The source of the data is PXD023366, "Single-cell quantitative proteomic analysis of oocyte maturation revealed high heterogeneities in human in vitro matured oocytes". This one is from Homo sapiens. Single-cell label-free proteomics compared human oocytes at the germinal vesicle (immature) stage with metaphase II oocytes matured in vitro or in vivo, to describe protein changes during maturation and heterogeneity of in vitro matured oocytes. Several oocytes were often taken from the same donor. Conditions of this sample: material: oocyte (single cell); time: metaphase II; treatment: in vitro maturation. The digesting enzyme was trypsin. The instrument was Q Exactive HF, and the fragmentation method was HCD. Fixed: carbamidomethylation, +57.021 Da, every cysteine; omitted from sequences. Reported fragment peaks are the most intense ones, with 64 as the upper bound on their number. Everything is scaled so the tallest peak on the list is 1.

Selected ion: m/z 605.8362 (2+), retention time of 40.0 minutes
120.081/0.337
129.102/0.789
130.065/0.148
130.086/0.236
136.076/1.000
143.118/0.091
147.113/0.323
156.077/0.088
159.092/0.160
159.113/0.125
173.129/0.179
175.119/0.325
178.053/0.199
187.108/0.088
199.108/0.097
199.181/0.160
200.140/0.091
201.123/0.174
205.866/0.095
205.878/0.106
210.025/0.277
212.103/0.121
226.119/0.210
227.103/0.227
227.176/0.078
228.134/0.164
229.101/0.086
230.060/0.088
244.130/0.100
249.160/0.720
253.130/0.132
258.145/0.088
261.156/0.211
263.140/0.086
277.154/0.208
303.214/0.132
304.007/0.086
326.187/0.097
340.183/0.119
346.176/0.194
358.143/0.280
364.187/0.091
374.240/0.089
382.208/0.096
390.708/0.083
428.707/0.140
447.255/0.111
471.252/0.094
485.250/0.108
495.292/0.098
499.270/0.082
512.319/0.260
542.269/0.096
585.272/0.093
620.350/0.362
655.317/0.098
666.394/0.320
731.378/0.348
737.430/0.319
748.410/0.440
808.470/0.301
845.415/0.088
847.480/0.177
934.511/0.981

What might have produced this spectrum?
#1 YLSVQGQLFR (99%)

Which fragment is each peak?
immonium F	120.081
immonium Y	136.076
y1	175.119
a2	249.160
b2	277.154
b3-H2O	346.176
b3	364.187
y5	620.350
y6-NH3	731.378
y6	748.410
y7	847.480
y8	934.511

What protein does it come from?
Mitochondrial carrier homolog 1 (MTCH1, Q9NZJ7), residues 362 to 371.

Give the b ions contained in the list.
b2 and b3.